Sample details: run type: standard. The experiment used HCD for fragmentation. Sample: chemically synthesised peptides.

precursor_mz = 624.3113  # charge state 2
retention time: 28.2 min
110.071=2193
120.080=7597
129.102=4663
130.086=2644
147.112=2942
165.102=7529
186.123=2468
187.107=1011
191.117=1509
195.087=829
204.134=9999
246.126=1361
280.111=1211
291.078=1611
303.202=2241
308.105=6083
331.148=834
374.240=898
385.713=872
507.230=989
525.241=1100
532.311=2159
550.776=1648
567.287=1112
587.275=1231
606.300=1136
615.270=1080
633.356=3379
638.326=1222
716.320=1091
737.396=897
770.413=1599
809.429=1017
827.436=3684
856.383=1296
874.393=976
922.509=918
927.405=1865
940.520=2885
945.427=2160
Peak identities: 147.112 [y1+ +K] | 204.134 [y2+ +G] | 303.202 [y3+ +V] | 374.240 [y4+ +A] | 532.311 [y6+ +GT] | 633.356 [y7+ +T] | 770.413 [y8+ +H] | 385.713 [y8++] | 827.436 [y9+ +G] | 940.520 [y10+ +L] | 550.776 [y11++ +C(cam)] | 308.105 [b2+ +FC(cam)] | 615.270 [b5+ +LGH] | 716.320 [b6+ +T] | 874.393 [b8+ +GT] | 945.427 [b9+ +A] | 129.102 [y1-H2O+] | 130.086 [y1-NH3+] | 186.123 [y2-H2O+] | 187.107 [y2-NH3+] | 809.429 [y9-H2O+] | 922.509 [y10-H2O+] | 856.383 [b8-H2O+] | 927.405 [b9-H2O+] | 280.111 [a2+] | 587.275 [a5+] | 195.087 [int(GH)] | 110.071 [imm. H] | 120.080 [imm. F]
Top candidate: FC(cam)LGHTGTAVGK, 0.99
Modified residues: carbamidomethylation on C2
Formula: C54H86N16O16S
Calculated mass: 1246.6128 Da
Precursor mass error: -3.8 ppm
Order not shown by the fragments: G7-T8